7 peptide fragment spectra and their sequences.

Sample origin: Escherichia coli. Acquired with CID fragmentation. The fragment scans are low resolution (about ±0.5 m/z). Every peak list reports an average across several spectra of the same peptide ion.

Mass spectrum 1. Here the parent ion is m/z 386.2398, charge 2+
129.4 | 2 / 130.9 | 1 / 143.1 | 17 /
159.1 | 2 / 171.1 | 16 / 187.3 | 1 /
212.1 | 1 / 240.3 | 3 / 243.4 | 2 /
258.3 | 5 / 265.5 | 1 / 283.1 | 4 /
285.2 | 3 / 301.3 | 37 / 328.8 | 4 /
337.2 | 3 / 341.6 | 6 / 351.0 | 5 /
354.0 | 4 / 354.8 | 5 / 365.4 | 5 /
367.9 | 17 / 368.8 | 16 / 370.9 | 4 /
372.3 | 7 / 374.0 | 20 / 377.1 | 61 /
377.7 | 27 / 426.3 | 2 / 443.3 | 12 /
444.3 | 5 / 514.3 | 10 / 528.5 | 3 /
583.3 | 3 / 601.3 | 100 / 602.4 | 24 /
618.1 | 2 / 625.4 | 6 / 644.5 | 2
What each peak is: y3 +KPK (372.3); y4 +A (443.3); y5 +A (514.3); y6 +S (601.3); y6 2+ (301.3); b2 +AV (171.1); b7 (625.4); y4-NH3 (426.3); y6-H2O (583.3); a2 (143.1); parent-H2O 2+ (377.1); y4 isotope (444.3); y6 isotope (602.4)
Proposed sequence: AVSAAKPK
Chance of being right: 99%

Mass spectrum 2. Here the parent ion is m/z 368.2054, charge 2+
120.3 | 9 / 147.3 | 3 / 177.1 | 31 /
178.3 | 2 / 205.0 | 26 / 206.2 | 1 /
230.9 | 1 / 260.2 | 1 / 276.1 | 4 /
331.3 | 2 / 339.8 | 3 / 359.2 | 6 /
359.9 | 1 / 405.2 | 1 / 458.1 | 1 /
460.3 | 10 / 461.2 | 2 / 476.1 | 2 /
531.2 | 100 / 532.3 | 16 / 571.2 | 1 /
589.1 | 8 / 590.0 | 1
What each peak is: y1 +K (147.3); y3 +AI (331.3); y4 +E (460.3); y5 +A (531.2); y6 2+ +F (339.8); b2 +GF (205.0); b3 +A (276.1); b6 +EAI (589.1); a2 (177.1); parent-H2O 2+ (359.2); F immonium (120.3); y4 isotope (461.2); y5 isotope (532.3); b6 isotope (590.0)
Proposed sequence: GFAEAIK
Chance of being right: 99%

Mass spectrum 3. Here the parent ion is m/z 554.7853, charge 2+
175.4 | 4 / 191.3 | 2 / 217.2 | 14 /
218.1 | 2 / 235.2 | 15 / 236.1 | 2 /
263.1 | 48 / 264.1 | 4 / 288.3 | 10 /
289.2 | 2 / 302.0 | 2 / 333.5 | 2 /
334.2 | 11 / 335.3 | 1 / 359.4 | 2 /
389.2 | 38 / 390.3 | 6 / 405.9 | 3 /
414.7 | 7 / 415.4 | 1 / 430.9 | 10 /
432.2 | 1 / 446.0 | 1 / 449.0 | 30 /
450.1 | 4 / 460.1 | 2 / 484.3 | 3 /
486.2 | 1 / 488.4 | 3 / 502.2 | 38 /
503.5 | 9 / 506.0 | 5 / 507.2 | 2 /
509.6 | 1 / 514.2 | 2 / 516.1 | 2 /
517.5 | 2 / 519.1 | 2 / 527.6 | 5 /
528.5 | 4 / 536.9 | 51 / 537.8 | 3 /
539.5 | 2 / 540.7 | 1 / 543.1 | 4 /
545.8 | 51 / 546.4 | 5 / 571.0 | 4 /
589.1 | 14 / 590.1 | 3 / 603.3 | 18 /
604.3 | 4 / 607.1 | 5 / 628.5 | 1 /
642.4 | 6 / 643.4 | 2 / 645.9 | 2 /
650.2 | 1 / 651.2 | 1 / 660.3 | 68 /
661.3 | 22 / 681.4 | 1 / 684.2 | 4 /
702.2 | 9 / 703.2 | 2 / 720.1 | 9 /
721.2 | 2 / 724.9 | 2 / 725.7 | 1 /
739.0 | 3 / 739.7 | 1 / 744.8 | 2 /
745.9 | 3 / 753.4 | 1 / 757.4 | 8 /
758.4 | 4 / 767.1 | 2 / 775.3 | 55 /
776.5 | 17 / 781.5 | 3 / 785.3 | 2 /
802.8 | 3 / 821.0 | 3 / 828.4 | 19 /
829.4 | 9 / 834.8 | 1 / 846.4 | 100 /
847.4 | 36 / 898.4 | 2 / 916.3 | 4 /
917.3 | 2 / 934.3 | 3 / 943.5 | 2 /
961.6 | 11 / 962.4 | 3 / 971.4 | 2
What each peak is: y2 +LR (288.3); y3 +T (389.2); y4 +L (502.2); y5 +T (603.3); y6 +G (660.3); y7 +D (775.3); y8 +A (846.4); y9 +D (961.6); b2 +FD (263.1); b3 +A (334.2); b4 +D (449.0); b5 +G (506.0); b6 +T (607.1); b7 +L (720.1); b9 +TL (934.3); y4-H2O (484.3); y6-H2O (642.4); y7-H2O (757.4); y8-H2O (828.4); y9-H2O (943.5); b4-H2O (430.9); b6-H2O (589.1); b7-H2O (702.2); b9-H2O (916.3); a2 (235.2); parent-H2O 2+ (545.8); y3 isotope (390.3); b4 isotope (450.1); b6-H2O isotope (590.1); y5 isotope (604.3); y6 isotope (661.3); b7-H2O isotope (703.2); b7 isotope (721.2); y8-H2O isotope (829.4); y8 isotope (847.4); b9-H2O isotope (917.3); y9 isotope (962.4)
Proposed sequence: FDADGTLTLR
Chance of being right: 99%

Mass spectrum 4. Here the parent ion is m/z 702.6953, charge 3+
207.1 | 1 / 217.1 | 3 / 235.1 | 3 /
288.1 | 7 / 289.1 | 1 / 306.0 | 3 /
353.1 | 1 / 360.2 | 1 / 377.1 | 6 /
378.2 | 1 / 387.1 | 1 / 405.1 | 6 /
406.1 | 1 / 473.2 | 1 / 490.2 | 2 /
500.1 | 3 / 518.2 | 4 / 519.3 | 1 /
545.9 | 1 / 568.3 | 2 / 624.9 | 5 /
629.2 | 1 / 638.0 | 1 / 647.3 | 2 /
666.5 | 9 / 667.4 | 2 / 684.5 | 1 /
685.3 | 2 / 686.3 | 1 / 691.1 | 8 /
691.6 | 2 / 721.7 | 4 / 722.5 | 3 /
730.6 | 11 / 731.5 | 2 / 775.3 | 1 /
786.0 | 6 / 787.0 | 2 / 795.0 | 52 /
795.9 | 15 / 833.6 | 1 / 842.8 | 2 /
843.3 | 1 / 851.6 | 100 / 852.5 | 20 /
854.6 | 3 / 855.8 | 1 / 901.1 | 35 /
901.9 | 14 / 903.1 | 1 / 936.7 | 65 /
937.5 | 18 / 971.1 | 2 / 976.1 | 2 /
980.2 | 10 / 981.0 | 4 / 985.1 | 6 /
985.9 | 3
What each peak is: y14 2+ (666.5); y15 2+ +Q (730.6); y16 2+ +E (795.0); y17 2+ +L (851.6); y18 2+ +V (901.1); y19 2+ +A (936.7); y20 2+ +S (980.2); b2 +FS (235.1); b3 +A (306.0); b4 +V (405.1); b5 +L (518.2); b2-H2O (217.1); a4 (377.1); b4 isotope (406.1); b5 isotope (519.3)
Proposed sequence: FSAVLEQGAIAAGSDDKAIDK
Chance of being right: 99%

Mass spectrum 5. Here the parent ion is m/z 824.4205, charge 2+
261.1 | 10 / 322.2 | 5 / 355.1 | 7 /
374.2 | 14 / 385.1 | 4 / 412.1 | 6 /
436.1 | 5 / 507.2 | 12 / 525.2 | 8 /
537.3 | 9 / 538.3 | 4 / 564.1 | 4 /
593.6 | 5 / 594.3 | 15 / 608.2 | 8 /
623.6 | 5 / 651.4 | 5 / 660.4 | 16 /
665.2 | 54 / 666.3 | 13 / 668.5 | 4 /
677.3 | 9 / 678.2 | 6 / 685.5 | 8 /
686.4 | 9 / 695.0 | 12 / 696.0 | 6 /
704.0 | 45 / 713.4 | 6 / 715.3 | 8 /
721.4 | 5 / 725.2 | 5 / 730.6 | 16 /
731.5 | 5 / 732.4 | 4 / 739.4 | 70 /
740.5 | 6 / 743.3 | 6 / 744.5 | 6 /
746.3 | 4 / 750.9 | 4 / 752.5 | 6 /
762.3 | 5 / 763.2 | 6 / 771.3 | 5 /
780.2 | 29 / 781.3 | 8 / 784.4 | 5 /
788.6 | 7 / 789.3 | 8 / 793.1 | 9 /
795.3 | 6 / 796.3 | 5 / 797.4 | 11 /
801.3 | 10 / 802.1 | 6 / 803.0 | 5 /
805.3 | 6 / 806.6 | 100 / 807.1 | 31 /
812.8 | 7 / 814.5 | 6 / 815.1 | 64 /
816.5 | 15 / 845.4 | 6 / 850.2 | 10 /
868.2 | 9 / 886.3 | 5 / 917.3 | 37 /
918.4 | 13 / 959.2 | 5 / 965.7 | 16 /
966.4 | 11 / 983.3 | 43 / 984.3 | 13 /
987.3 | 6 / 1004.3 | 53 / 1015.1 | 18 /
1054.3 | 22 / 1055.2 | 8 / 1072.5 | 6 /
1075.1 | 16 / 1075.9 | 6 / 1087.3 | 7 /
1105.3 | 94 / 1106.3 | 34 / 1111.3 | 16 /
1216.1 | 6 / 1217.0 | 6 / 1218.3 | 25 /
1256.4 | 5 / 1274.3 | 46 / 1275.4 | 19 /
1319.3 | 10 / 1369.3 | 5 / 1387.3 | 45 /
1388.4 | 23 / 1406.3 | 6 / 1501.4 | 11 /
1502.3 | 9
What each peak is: y2 +NK (261.1); y3 +I (374.2); y4 +Y (537.3); y5 +G (594.3); y6 +A (665.2); y7 +D (780.2); y8 +H (917.3); y9 +S (1004.3); y10 +T (1105.3); y11 +I (1218.3); y12 2+ +T (660.4); y13 2+ +S (704.0); y14 2+ +A (739.4); b9 (868.2); b10 +D (983.3); b11 +A (1054.3); b12 +G (1111.3); b13 +Y (1274.3); b15 +IN (1501.4); y7-NH3 (763.2); y9-NH3 (987.3); y10-H2O (1087.3); b5-H2O (412.1); b6-H2O (525.2); b9-H2O (850.2); b13-H2O (1256.4); parent-H2O 2+ (815.1); y4 isotope (538.3); y6 isotope (666.3); y7 isotope (781.3); y8 isotope (918.4); b10 isotope (984.3); b11 isotope (1055.2); y10 isotope (1106.3); b13 isotope (1275.4); b15 isotope (1502.3)
Proposed sequence: AVASTITSHDAGYINK
Chance of being right: 99%

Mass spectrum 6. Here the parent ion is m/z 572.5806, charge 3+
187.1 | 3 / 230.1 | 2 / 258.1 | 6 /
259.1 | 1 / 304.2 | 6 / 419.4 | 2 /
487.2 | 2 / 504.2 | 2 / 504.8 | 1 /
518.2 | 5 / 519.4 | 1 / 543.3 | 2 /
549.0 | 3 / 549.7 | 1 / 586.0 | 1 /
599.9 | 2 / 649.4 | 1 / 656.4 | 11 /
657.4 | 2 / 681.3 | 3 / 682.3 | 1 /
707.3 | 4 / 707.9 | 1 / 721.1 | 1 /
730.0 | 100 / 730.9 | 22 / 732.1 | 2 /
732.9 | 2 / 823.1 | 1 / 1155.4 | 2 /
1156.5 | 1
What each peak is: y2 +ER (304.2); y5 +YVD (681.3); y10 2+ (656.4); y11 2+ +F (730.0); y12 3+ +W (549.0); b2 +AW (258.1); b9 2+ (599.9); a2 (230.1); y5 isotope (682.3)
Proposed sequence: AWFC[+57.0215]GHEFYVDER
Chance of being right: 99%

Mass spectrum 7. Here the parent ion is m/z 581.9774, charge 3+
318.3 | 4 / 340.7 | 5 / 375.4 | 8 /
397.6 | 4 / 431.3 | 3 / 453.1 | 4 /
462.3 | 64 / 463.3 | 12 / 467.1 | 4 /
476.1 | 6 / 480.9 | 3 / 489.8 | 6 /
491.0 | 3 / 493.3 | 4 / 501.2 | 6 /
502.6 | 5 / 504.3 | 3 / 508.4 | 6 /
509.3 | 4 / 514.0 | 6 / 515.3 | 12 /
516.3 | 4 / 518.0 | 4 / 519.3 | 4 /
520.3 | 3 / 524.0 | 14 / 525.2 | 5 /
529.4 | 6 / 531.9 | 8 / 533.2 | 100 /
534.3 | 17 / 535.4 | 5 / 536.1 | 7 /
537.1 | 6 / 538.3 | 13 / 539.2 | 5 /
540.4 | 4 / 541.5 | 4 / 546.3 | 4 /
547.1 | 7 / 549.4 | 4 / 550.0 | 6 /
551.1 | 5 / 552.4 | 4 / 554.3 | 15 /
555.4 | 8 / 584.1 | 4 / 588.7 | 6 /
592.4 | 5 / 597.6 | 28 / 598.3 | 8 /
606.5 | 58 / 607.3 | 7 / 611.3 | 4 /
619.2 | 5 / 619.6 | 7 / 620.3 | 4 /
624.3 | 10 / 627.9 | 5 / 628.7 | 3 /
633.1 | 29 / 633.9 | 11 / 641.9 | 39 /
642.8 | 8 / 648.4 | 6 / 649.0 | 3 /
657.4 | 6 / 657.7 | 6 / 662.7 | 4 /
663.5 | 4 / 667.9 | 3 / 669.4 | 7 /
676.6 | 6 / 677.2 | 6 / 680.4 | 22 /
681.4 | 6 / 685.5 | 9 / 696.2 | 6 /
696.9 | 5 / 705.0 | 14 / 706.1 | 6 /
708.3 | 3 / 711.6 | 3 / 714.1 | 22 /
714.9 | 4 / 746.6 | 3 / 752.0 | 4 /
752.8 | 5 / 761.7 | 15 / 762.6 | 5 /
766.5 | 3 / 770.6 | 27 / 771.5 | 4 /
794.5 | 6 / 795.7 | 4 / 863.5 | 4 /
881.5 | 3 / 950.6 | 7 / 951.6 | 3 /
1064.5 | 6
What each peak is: y3 +SIR (375.4); y4 +S (462.3); y5 +A (533.2); y6 +F (680.4); y7 +N (794.5); y8 +S (881.5); y10 2+ +PP (538.3); y13 2+ +LHT (714.1); y14 2+ +I (770.6); b3 +GFI (318.3); b4 +L (431.3); b6 +HT (669.4); b7 +P (766.5); b9 +PS (950.6); b10 +N (1064.5); b11 2+ +F (606.5); b12 2+ +A (641.9); b13 2+ +S (685.5); y5-H2O (515.3); y13-H2O 2+ (705.0); y14-H2O 2+ (761.7); b10-H2O 2+ (524.0); b11-H2O 2+ (597.6); b12-H2O 2+ (633.1); y4 isotope (463.3); y5 isotope (534.3); y6 isotope (681.4); b9 isotope (951.6)
Proposed sequence: GFILHTPPSNFASSIR
Chance of being right: 99%